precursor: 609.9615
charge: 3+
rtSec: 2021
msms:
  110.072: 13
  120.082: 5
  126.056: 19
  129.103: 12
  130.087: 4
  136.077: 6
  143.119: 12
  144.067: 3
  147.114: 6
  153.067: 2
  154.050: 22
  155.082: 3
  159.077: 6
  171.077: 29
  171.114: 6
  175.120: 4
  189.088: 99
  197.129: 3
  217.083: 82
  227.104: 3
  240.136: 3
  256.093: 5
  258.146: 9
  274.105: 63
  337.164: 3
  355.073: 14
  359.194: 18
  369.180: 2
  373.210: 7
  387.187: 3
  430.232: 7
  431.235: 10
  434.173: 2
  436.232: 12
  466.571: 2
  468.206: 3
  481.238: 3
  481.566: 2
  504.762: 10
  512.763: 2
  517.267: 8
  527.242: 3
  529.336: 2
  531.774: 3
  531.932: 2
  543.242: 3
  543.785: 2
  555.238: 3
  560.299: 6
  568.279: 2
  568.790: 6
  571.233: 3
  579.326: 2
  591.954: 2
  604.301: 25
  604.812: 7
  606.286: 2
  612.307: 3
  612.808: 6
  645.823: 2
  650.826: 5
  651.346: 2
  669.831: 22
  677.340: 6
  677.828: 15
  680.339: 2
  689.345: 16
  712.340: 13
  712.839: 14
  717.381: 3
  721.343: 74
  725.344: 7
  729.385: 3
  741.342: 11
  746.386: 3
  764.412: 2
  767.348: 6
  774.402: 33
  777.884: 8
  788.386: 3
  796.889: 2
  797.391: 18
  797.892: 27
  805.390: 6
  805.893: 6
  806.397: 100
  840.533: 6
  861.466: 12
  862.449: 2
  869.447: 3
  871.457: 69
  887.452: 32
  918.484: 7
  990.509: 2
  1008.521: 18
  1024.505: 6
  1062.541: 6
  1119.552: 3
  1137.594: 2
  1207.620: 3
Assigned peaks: y16^2+ (806.397), a2 (189.088), b2 (217.083), y14^2+ (721.343), y9 (871.457), b3 (274.105), y8 (774.402), y16-H2O^2+ isotope (797.892), y6 (604.301), y16-H2O^2+ (797.391), y10 (1008.521), y7^2+ (359.194), y14-CH4SO^2+ (689.345), y13^2+ (677.828), y14-H2O^2+ isotope (712.839), imm. H (110.072), y14-H2O^2+ (712.340), internal GL-CO (143.119), y9^2+ (436.232), y1-H2O (129.103), y10^2+ (504.762), y2-H2O (258.146), y5 (517.267), y15^2+ (777.884), y3 (373.210), y4 (430.232), y11^2+ (568.790), y1 (147.114), internal GL (171.114), b3-H2O (256.093), y1-NH3 (130.087), y11-NH3 (1119.552), y12 (1207.620), internal PG (155.082), internal AQH (337.164), internal PE (227.104), y7 (717.381), b4 (387.187), y10-H2O (990.509), b4-H2O (369.180), internal SM[Oxidation]AQ (434.173)
Candidate: SEGLSM[Oxidation]AQHPGLSSGPEK - 0.99
Theoretical neutral mass: 1826.8469 Da
Cleavages seen: 15 of 17
Protein match: rRNA methyltransferase 1, mitochondrial (MRM1, Q6IN84)
Protein positions: 330-347
Organism: Homo sapiens

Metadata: The sample was obtained from Homo sapiens. The sample was digested using trypsin. Fragmentation was done with HCD.